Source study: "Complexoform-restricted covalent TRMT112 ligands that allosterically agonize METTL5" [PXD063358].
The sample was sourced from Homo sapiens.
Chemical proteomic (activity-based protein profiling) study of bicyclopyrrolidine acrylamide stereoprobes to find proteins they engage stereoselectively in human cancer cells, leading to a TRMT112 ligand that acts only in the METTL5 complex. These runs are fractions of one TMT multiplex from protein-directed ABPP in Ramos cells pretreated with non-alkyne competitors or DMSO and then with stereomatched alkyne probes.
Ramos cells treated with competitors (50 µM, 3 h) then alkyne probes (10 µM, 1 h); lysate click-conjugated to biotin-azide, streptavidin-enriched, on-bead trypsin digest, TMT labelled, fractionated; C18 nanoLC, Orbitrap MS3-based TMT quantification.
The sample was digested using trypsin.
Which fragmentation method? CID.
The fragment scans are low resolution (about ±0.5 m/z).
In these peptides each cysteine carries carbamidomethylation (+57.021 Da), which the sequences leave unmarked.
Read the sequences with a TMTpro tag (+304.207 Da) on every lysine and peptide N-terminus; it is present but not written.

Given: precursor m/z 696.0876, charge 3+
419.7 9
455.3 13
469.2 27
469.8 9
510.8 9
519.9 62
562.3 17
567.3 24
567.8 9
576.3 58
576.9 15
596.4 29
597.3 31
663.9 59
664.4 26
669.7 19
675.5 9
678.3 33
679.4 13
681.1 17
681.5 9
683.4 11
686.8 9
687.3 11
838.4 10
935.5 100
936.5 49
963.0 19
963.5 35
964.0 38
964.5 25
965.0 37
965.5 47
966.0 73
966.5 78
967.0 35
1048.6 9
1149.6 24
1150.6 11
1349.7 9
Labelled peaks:
935.5: y9
1048.6: y10
1149.6: y11
1349.7: y13
675.5: y13++
469.2: b3++
519.9: b4++
576.3: b5++
419.7: y8++ or b2++
838.4: y8 or b2
936.5: y9 isotope
1150.6: y11 isotope
Candidates: {"KTVTIPSGSTLAFR": "highly likely, 90%"}
Monoisotopic mass: 2085.2443 Da
Matched intensity: 33%
Bonds covered: 4 of 13
Protein match: Gasdermin-D (GSDMD, P57764)
Species: Homo sapiens